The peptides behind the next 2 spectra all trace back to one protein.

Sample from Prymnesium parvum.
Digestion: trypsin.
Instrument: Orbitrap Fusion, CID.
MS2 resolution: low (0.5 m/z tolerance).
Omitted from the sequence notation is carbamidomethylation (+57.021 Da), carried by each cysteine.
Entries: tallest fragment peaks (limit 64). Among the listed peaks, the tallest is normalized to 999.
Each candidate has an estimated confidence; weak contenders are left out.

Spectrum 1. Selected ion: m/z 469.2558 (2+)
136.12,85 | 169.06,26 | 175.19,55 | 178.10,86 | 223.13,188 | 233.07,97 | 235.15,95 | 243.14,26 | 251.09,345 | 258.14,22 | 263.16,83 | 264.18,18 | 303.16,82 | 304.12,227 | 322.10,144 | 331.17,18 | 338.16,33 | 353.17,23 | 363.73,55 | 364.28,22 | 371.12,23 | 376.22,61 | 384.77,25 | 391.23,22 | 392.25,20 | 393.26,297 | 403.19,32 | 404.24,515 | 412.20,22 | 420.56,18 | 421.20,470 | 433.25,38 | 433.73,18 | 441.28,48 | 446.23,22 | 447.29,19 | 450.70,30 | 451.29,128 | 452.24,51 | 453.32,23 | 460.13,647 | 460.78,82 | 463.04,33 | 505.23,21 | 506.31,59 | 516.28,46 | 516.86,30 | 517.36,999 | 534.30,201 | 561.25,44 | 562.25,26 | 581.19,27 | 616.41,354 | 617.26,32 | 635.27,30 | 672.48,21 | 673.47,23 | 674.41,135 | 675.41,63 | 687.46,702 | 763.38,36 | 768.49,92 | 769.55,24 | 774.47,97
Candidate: YSAVITQR
ID confidence: near certain
Close rivals: none close
Ion assignments: y1 (175.19) | a2 (223.13) | b2-H2O (233.07) | b2 (251.09) | y2 (303.16) | b3-H2O (304.12) | b3 (322.10) | a4 (393.26) | b4-H2O (403.19) | y3 (404.24) | b4 (421.20) | p-H2O²⁺ (460.13) | a5 (506.31) | b5-H2O (516.28) | y4 (517.36) | b5 (534.30) | y5 (616.41) | b6 (635.27) | y6 (687.46) | b7 (763.38) | y7 (774.47)

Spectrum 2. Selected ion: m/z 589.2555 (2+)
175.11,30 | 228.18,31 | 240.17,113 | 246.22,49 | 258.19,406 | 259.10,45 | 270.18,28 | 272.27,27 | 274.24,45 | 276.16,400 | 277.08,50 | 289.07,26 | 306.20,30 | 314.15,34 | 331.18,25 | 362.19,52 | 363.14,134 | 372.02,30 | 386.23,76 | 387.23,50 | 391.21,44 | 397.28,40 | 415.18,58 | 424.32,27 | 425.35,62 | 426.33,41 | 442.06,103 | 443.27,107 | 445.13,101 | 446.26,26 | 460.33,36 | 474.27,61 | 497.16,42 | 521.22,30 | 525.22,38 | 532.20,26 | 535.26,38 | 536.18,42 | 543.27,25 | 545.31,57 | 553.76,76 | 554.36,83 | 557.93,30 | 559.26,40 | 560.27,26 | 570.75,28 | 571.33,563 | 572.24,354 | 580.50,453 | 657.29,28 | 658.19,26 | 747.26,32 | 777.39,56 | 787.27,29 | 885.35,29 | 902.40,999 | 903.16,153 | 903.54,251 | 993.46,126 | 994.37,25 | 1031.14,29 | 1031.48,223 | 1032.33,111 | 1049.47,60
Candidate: AGCRPNMDEK
ID confidence: near certain
Close rivals: none close
Ion assignments: y2-H2O (258.19) | y2 (276.16) | b3 (289.07) | y3 (391.21) | b4 (445.13) | b4 13C (446.26) | y9²⁺ (553.76) | p-H2O²⁺ (580.50) | b7 (787.27) | b8-NH3 (885.35) | b8 (902.40) | b9 or y8-H2O (1031.48) | y8 (1049.47)

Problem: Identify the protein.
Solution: dihydroxy-acid dehydratase (AB1Y20_002316, A0AB34J8S5).

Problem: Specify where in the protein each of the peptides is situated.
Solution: YSAVITQR (58-65), AGCRPNMDEK (205-214).

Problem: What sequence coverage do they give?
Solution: In residues: 18 of 625, or 3%.